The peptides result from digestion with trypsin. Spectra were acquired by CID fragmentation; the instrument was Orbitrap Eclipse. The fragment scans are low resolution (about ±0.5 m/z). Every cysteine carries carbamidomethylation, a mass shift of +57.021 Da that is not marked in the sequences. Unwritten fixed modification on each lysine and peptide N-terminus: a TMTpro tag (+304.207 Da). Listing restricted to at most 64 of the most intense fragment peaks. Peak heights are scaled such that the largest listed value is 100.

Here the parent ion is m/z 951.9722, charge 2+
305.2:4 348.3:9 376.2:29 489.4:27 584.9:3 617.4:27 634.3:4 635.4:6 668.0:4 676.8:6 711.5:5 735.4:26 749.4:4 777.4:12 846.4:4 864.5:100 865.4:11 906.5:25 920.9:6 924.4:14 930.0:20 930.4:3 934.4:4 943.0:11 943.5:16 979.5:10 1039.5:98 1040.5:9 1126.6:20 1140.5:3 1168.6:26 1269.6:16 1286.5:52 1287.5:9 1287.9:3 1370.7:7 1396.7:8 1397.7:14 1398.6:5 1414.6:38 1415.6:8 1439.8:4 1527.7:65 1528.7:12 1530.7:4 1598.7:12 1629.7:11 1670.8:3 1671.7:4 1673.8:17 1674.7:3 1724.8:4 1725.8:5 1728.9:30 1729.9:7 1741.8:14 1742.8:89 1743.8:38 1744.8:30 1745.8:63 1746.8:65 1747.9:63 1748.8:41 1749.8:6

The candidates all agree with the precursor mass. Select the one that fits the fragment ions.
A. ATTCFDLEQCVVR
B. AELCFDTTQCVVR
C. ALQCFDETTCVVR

ALQCFDETTCVVR, listed as C.

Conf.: confident
Interpreted peaks: a1 = 348.3; b1 = 376.2; b2 = 489.4; b3 = 617.4; y5 = 634.3; y6 = 735.4; a4 = 749.4; b4 = 777.4; y7-H2O = 846.4; y7 = 864.5; y7 iso1 = 865.4; b5-H2O = 906.5; b5 = 924.4; precursor-H2O^2 = 943.0; y8 = 979.5; b6 = 1039.5; b6 iso1 = 1040.5; y9 = 1126.6; b7 = 1168.6; b8 = 1269.6; y10 = 1286.5; y10 iso1 = 1287.5; b9 = 1370.7; y11-H2O = 1396.7; y11-NH3 = 1397.7; y11-NH3 iso1 = 1398.6; y11 = 1414.6; y11 iso1 = 1415.6; y12 = 1527.7; y12 iso1 = 1528.7; b10 = 1530.7; b11 = 1629.7; b12 = 1728.9; b12 iso1 = 1729.9